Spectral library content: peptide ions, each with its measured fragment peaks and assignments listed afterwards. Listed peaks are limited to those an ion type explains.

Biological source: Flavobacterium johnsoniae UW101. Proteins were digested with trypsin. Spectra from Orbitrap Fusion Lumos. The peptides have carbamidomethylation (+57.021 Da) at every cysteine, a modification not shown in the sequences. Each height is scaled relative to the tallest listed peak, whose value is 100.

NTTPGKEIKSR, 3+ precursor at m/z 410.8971
(155.081, 16) internal-PG
(175.118, 18) y1+
(188.102, 19) a2+
(216.098, 17) b2+
(262.150, 21) y2+
(390.245, 35) y3+
(409.247, 32) y7++
(457.774, 100) y8++
(503.330, 42) y4+
(632.372, 52) y5+
(760.467, 14) y6+
(817.487, 54) y7+
Confidence in the match: near certain

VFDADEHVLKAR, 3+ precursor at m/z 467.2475
(159.076, 11) internal-DA-CO
(175.118, 36) y1+
(187.071, 13) internal-DA
(219.149, 100) a2+
(235.107, 10) internal-FD-CO
(246.156, 14) y2+
(247.143, 16) b2+
(249.098, 11) internal-EH-H2O
(263.102, 17) internal-FD
(267.108, 18) internal-EH
(302.098, 21) internal-DAD
(362.234, 36) y6++
(374.250, 26) y3+
(382.135, 9) internal-DEH
(417.750, 30) y7-H2O++
(426.755, 28) y7++
(453.170, 10) internal-ADEH
(484.270, 31) y8++
(487.334, 81) y4+
(519.787, 44) y9++
(568.793, 13) b10-H2O++
(577.301, 68) y10++
(586.402, 87) y5+
(641.832, 9) y11-H2O++
(642.328, 9) y11-H2O++ 13C
(650.835, 37) y11++
(723.461, 54) y6+
(852.505, 22) y7+
(967.531, 21) y8+
(1038.564, 12) y9+
Confidence in the match: near certain